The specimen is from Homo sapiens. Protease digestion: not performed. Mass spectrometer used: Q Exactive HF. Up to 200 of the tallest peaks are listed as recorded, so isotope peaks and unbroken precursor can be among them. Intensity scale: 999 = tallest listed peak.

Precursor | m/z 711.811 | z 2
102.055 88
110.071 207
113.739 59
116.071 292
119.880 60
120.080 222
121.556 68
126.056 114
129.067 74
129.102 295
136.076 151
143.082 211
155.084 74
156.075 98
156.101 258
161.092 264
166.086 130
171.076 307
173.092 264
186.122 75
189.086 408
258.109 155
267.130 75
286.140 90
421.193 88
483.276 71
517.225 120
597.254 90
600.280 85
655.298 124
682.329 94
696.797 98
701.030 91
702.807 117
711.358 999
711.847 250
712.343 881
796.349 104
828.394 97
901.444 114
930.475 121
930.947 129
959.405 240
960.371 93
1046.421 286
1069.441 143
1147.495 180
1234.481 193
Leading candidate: TSSTSYNRGDSTF (0.99)
PTMs: none; Chemical formula: C58H87N17O25; Intensity explained: 29%; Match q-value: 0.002; Protein: Fibrinogen alpha chain (FGA, P02671); Location: 584-596
Explained peaks: {"120.080": "immonium F", "136.076": "immonium Y", "161.092": "a2", "166.086": "y1", "171.076": "b2-H2O", "189.086": "b2", "258.109": "b3-H2O", "267.130": "y2", "682.329": "y6", "702.807": "precursor-H2O++", "796.349": "y7", "959.405": "y8", "1069.441": "b10", "1147.495": "y10"}